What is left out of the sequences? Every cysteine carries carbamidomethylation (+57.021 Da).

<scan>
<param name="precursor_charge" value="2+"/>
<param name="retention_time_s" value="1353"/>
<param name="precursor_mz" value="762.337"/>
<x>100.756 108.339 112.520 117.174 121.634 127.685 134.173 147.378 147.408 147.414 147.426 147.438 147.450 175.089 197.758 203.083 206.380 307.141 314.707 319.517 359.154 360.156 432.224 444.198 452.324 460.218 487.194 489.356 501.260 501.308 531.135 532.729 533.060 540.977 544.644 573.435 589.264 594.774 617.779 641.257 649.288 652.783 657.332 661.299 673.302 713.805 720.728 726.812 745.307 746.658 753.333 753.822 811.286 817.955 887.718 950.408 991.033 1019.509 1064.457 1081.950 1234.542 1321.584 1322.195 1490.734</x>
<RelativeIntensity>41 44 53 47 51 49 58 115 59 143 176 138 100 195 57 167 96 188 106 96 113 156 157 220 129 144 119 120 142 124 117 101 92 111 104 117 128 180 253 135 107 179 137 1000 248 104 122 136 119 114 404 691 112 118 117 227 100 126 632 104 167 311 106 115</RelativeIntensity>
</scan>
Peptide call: AMSGINNYTQHCK (almost certain)
Observed mass: 1522.659 Da
Ion assignments: 175.09 [a2], 203.08 [b2], 307.14 [y2], 432.22 [a5], 444.20 [y3], 460.22 [b5], 532.73 [y8^2], 589.26 [y9^2], 617.78 [y10^2], 652.78 [y11-17^2], 661.30 [y11^2], 673.30 [y5], 726.81 [y12^2], 753.33 [precursor-18^2], 753.82 [precursor-17^2], 950.41 [y7], 1064.46 [y8], 1234.54 [y10], 1321.58 [y11]

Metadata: Conditions of this sample: run type: standard. Spectra were acquired by HCD fragmentation. Sample: chemically synthesised peptides.